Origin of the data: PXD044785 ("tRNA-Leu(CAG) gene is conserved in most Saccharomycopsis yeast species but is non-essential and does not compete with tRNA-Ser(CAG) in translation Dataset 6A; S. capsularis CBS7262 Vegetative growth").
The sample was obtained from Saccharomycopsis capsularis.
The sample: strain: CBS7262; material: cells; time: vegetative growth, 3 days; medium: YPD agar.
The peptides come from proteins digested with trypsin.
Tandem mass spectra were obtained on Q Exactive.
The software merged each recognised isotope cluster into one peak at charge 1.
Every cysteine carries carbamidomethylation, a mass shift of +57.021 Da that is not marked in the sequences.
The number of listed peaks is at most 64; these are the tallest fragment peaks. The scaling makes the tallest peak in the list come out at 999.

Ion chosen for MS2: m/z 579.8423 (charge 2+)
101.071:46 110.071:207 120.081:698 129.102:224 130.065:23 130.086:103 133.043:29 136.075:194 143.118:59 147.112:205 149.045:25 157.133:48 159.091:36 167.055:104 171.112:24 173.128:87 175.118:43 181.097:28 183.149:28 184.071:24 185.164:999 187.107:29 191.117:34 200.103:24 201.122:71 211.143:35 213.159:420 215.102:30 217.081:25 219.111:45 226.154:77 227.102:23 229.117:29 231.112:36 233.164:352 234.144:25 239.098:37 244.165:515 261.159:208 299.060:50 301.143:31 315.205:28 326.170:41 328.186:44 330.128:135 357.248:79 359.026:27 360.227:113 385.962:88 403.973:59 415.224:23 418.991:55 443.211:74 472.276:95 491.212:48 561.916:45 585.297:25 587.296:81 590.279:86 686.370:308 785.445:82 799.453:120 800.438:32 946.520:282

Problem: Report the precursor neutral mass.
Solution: The expression (m/z − 1.00728) × 2 evaluates to 1157.670 Da.

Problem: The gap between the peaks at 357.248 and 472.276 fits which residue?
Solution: Peak-to-peak difference 115.028; matches aspartate (D), residue mass 115.027.

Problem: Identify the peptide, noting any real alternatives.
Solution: VIFIVDDLPK
Assignment confidence: 0.99
Lower-ranked matches: -

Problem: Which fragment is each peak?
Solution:
| m/z | ion |
|---|---|
| 120.081 | imm. F |
| 129.102 | y1-H2O |
| 130.086 | y1-NH3 |
| 147.112 | y1 |
| 183.149 | int. LP-CO |
| 185.164 | a2 |
| 187.107 | int. VD-CO |
| 201.122 | int. DL-CO |
| 211.143 | int. LP |
| 213.159 | b2 |
| 215.102 | int. VD |
| 226.154 | y2-H2O |
| 229.117 | int. DL |
| 233.164 | int. IF-CO |
| 244.165 | y2 |
| 261.159 | int. IF |
| 326.170 | int. DLP |
| 328.186 | int. IVD |
| 330.128 | int. VDD |
| 357.248 | y3 |
| 360.227 | b3 |
| 443.211 | int. IVDD |
| 472.276 | y4 |
| 587.296 | y5 |
| 686.370 | y6 |
| 799.453 | y7 |
| 946.520 | y8 |

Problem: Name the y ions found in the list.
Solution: y1, y2, y3, y4, y5, y6, y7 and y8.

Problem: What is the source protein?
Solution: Acetyl-coenzyme A synthetase (DASC09_062050, A0AAV5QWG8, Saccharomycopsis crataegensis), residues 612 to 621.